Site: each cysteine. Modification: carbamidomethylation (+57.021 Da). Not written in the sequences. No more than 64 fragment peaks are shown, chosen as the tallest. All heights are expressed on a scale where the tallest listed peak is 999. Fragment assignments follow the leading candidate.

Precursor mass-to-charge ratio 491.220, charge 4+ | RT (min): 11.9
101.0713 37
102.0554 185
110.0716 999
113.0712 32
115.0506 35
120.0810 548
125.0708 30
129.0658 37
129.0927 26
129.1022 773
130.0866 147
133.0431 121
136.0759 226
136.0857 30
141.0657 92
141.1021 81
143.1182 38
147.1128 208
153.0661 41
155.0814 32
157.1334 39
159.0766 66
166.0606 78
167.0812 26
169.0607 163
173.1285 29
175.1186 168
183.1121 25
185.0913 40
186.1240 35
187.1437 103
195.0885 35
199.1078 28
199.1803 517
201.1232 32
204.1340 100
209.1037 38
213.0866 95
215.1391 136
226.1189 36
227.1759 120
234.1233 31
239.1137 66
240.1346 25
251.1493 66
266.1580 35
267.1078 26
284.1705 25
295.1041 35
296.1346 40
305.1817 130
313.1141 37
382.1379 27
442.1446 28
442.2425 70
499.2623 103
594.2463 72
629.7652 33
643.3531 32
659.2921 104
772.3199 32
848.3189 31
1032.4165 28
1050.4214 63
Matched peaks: 147.1128 (y1 +K), 204.1340 (y2 +G), 305.1817 (y3 +T), 442.2425 (y4 +H), 499.2623 (y5 +G), 659.2921 (y6 +C), 1050.4214 (y9 +EDF), 594.2463 (y10²⁺ +H), 629.7652 (y11²⁺ +A), 227.1759 (b2 +LL), 129.1022 (y1-H2O), 130.0866 (y1-NH3), 186.1240 (y2-H2O), 1032.4165 (y9-H2O), 199.1803 (a2), 115.0506 (int GG), 141.0657 (int TG-H2O), 159.0766 (int TG), 195.0885 (int GH), 209.1037 (int AH), 239.1137 (int HT), 267.1078 (int HE), 296.1346 (int GHT), 382.1379 (int HED), 102.0554 (E immonium), 110.0716 (H immonium), 120.0810 (F immonium), 133.0431 (C(cam) immonium)
Rank 1: LLEGGSM[Oxidation]AHEDFCGHTGK - 0.99
Chemical formula: C81H124N24O29S2; Cleavages seen: 10 of 17; Organism: Homo sapiens; Measured neutral mass: 1960.851 Da; Stretches of unproven order: E3-M7, E10-F12

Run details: The sample was prepared from Homo sapiens. Sample details: strain: HUVEC (primary human umbilical vein endothelial cells); material: endothelial cells; treatment: interleukin 1-beta; extract: cytoplasmic fraction; method: Q Exactive, data-dependent acquisition, label-free. The peptide ions were fragmented by HCD.